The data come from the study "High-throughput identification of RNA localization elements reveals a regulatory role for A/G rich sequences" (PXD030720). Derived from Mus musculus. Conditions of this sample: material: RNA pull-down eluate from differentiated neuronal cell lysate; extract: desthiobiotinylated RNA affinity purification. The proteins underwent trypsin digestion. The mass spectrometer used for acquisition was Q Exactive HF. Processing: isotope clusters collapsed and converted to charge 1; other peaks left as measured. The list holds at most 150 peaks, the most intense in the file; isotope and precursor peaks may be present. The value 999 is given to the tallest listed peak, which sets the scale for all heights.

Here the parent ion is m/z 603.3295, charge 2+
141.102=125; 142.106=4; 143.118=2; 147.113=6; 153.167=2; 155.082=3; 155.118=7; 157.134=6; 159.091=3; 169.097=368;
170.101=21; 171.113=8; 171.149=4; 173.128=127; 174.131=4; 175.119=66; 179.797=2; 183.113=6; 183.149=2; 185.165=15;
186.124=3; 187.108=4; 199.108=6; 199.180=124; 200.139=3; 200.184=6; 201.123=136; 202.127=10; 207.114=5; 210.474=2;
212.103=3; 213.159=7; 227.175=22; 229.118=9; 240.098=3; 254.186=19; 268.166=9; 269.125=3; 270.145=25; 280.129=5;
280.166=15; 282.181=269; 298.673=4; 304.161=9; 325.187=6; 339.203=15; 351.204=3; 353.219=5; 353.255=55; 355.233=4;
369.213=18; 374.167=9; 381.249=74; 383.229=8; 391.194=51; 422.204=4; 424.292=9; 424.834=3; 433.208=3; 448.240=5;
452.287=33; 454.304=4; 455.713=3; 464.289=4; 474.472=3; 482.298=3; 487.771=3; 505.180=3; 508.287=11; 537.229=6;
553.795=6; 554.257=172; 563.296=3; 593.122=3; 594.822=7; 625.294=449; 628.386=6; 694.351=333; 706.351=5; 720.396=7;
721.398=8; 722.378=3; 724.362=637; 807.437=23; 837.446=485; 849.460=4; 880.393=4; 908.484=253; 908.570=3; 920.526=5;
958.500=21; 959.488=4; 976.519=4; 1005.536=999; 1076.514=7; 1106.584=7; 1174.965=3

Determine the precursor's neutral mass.
From (m/z − 1.00728) × 2 we get 1204.644 Da.

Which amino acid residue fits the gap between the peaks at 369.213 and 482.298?
The residue matching the gap of 113.085 is leucine or isoleucine (L/I), residue mass 113.084.

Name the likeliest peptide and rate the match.
VTPAIVAYSER, 99%

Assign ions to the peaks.
y1 175.119
y2 304.161
y3 391.194
y4 554.257
y5 625.294
y6 724.362
y7 837.446
y8 908.484
y9 1005.536
y10 1106.584
y10^2+ 553.795
b2 201.123
b4 369.213
b5 482.298
y3-NH3 374.167
y4-NH3 537.229
y6-H2O 706.351
b2-H2O 183.113
b3-H2O 280.166
b4-H2O 351.204
b5-H2O 464.289
a2 173.128
a5 454.304
precursor-NH3^2+ 594.822
int PA-CO 141.102
int VA-CO 143.118
int PA 169.097
int VA 171.113
int IV-CO 185.165
int TP 199.108
int IV 213.159
int TPA 270.145
int PAI 282.181
int AIVA 355.233
int PAIV 381.249
int TPAI 383.229
int PAIVA 452.287
int PA-CO isotope 142.106
int PA isotope 170.101
a2 isotope 174.131
b2 isotope 202.127

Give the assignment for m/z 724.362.
What appears at m/z 724.362 is y6, namely the last 6 residues (VAYSER), charge 1+.

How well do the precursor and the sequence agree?
Calculated m/z: 603.3299; error: -0.6 ppm.

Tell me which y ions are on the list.
y1, y2, y3, y4, y5, y6, y7, y8, y9 and y10.